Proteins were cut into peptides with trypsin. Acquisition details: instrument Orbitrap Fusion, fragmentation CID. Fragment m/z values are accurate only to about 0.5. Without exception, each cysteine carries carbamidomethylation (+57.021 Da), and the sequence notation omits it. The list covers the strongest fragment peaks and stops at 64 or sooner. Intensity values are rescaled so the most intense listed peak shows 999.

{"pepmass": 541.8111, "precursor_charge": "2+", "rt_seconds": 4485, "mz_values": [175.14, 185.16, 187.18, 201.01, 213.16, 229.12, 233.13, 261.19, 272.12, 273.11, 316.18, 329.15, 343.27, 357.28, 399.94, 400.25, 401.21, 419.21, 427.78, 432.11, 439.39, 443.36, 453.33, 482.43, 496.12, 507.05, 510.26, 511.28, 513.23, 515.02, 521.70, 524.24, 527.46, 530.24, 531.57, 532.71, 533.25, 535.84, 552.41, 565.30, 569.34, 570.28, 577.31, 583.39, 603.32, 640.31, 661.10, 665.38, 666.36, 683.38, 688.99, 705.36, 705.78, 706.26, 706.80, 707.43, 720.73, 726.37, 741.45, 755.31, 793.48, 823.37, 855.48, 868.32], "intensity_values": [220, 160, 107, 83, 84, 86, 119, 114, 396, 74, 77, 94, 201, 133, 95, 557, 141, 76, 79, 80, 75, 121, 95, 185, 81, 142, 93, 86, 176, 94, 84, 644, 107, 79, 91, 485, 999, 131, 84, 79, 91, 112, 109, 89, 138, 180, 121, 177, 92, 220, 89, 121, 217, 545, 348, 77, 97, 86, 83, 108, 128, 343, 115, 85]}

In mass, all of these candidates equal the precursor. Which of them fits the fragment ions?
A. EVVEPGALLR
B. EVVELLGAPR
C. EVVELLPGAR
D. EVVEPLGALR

Option B: EVVELLGAPR. Matched b and y ions by option: 5 for A, 10 for B, 8 for C and 4 for D.

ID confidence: 99%
Fragment matches: 175.14 (y1), 229.12 (b2), 272.12 (y2), 343.27 (y3), 400.25 (y4), 401.21 (y4+i), 427.78 (y8(2+)), 439.39 (b4-H2O), 513.23 (y5), 533.25 (p-H2O(2+)), 570.28 (b5), 665.38 (b6-H2O), 666.36 (b6-H2O+i), 683.38 (b6), 755.31 (y7), 793.48 (b8-H2O)